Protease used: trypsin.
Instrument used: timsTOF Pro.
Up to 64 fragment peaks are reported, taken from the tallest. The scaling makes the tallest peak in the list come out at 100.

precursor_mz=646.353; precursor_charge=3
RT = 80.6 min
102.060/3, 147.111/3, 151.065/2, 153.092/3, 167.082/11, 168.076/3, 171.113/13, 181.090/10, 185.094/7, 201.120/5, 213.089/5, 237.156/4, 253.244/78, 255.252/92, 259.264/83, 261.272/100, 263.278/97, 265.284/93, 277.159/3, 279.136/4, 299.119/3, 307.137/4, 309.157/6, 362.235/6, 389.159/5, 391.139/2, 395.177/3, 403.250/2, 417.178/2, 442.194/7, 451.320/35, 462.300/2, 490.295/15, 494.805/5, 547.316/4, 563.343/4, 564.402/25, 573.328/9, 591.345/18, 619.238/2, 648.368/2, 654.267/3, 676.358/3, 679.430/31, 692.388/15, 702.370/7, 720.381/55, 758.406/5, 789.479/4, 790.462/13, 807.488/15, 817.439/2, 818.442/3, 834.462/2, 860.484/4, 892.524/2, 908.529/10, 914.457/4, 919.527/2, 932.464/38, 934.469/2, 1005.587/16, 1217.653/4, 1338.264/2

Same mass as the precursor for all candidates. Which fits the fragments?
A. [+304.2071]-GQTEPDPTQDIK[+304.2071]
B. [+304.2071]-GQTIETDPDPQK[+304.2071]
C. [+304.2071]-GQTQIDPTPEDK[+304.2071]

Option A: [+304.2071]-GQTEPDPTQDIK[+304.2071]. Counting the matched b and y ions gives 13 for A, 4 for B and 4 for C.

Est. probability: 99%
Peak identities:
b_1	362.235
int. DPTQ	442.194
y_1	451.320
a_2	462.300
b_2	490.295
a_3	563.343
y_2	564.402
b_3-18	573.328
b_3	591.345
int. PDPTQD	654.267
y_3	679.430
a_4	692.388
b_4-18	702.370
b_4	720.381
y_4-18	789.479
y_4-17	790.462
y_4	807.488
b_5	817.439
y_5	908.529
b_6-18	914.457
b_6	932.464
y_6	1005.587
y_8	1217.653